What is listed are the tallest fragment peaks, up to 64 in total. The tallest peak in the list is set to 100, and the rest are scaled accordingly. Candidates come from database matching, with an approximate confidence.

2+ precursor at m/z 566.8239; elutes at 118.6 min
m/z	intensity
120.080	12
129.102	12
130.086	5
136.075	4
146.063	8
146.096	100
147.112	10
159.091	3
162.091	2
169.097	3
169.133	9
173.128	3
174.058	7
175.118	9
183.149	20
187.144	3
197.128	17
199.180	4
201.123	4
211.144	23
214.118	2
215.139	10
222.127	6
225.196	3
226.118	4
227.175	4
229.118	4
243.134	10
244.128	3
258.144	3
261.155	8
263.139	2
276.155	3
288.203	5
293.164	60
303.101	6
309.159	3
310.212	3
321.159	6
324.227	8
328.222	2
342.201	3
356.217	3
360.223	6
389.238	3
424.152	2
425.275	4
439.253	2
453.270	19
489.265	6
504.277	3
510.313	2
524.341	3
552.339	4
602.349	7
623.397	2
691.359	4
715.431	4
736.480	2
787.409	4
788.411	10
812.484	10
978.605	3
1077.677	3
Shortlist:
- [Delta:H(2)C(2)]-FFPLIEVNK [0.85]
Monoisotopic mass: 1131.6328 Da
Intensity explained: 70%
Bonds covered: 7 of 8
Taxon: Homo sapiens
Precursor neutral mass: 1131.633 Da
Residues the ladder does not order: F1-F2
Marked peaks:
ion	m/z
imm. F	120.080
y1-H2O	129.102
y1-NH3	130.086
a1	146.096
y1	147.112
int(PL-CO)	183.149
int(LI-CO)	199.180
int(EV-CO)	201.123
int(PL)	211.144
int(VN)	214.118
int(IE-CO)	215.139
int(LI)	227.175
int(EV)	229.118
int(IE)	243.134
y2-NH3	244.128
y2	261.155
a2	293.164
b2	321.159
int(PLI)	324.227
int(IEV)	342.201
int(LIE)	356.217
y3	360.223
int(PLIE)	453.270
y4	489.265
int(PLIEV)	552.339
y5	602.349
y6	715.431
y7	812.484

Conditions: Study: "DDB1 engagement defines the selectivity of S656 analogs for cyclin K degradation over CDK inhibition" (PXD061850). The biological source of the sample is Homo sapiens. The sample: strain: OCI-AML5; material: cells. Digestion protease: trypsin. Fragment spectra were generated by HCD and measured on Q Exactive HF.